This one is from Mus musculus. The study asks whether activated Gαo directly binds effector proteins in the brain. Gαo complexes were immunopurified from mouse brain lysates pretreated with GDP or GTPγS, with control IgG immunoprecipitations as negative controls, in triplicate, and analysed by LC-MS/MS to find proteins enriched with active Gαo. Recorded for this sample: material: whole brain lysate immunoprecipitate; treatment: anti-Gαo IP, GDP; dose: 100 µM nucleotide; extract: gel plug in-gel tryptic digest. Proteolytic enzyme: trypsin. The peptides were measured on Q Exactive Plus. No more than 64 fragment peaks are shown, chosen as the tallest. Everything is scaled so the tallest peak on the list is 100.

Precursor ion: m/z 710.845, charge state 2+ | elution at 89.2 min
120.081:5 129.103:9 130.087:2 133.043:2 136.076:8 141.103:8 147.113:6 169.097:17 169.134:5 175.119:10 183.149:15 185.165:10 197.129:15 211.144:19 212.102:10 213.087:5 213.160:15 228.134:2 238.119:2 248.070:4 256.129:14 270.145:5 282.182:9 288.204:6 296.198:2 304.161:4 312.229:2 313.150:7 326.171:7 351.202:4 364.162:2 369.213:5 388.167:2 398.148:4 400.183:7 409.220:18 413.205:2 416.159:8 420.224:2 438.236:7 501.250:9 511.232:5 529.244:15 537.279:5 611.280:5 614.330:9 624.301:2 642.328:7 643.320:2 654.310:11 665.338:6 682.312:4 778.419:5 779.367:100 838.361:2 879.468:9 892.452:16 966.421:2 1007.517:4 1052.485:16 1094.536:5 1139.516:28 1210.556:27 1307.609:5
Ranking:
1. LPASC[Carbamidomethyl]LPASDSFR (99%)
Mods: carbamidomethylation on C5
Calculated monoisotopic mass: 1419.6816 Da
Explained intensity: 68%
Backbone bonds with an ion: 10 of 12
Source protein: WD repeat-containing protein 7 (Wdr7, Q920I9)
Position in protein: 285-297
Organism: Mus musculus
Order not shown by the fragments: S9-D10, S11-F12
Explained peaks: imm(F) 120.081; imm(C(cam)) 133.043; int(PA-CO) 141.103; int(PA) 169.097; y1+ 175.119; a2+ 183.149; b2+ 211.144; int(PAS-H2O) 238.119; int(SC[Carbamidomethyl]) 248.070; int(PAS) 256.129; b3+ 282.182; b4-H2O+ 351.202; b4+ 369.213; y3+ 409.220; int(PASC[Carbamidomethyl]) 416.159; a5+ 501.250; b5-H2O+ 511.232; b5+ 529.244; y5+ 611.280; a6+ 614.330; b6+ 642.328; y12++ 654.310; y6+ 682.312; y7+ 779.367; y8+ 892.452; y9+ 1052.485; y10+ 1139.516; y11+ 1210.556; y12+ 1307.609